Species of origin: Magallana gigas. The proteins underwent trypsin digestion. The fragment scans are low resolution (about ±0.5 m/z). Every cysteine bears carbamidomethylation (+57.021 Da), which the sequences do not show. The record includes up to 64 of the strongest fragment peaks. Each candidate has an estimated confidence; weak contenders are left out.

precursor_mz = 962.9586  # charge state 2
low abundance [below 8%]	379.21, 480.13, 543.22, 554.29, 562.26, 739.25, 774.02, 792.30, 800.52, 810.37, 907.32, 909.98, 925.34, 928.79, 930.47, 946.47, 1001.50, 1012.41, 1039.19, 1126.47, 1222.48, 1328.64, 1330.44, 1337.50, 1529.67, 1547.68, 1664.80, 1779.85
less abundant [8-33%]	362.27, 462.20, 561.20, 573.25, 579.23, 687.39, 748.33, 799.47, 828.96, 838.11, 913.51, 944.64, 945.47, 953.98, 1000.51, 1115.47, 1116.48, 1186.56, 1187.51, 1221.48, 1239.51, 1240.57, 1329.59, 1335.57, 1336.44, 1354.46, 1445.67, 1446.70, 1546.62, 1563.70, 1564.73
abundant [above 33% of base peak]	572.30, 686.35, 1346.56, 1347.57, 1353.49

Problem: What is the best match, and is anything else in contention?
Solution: {"SYQTVCADSNLNPITNK": 0.99}

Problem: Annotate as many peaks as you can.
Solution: 362.27 y3 +TNK | 572.30 y5 +PI | 686.35 y6 +N | 799.47 y7 +L | 913.51 y8 +N | 1000.51 y9 +S | 1115.47 y10 +D | 1186.56 y11 +A | 1346.56 y12 +C | 1445.67 y13 +V | 774.02 y14++ +T | 838.11 y15++ +Q | 379.21 b3 +SYQ | 480.13 b4 +T | 579.23 b5 +V | 739.25 b6 +C | 810.37 b7 +A | 925.34 b8 +D | 1012.41 b9 +S | 1126.47 b10 +N | 1239.51 b11 +L | 1353.49 b12 +N | 1563.70 b14 +PI | 1664.80 b15 +T | 554.29 y5-H2O | 1328.64 y12-H2O | 1329.59 y12-NH3 | 1529.67 y14-NH3 | 828.96 y15-H2O++ | 462.20 b4-H2O | 561.20 b5-H2O | 792.30 b7-H2O | 907.32 b8-H2O | 1221.48 b11-H2O | 1335.57 b12-H2O | 1336.44 b12-NH3 | 1546.62 y14 or b14-NH3 | 953.98 prec-H2O++ | 573.25 y5 13C | 687.39 y6 13C | 800.52 y7 13C | 1001.50 y9 13C | 1116.48 y10 13C | 1187.51 y11 13C | 1240.57 b11 13C | 1330.44 y12-NH3 13C | 1337.50 b12-NH3 13C | 1347.57 y12 13C | 1354.46 b12 13C | 1564.73 b14 13C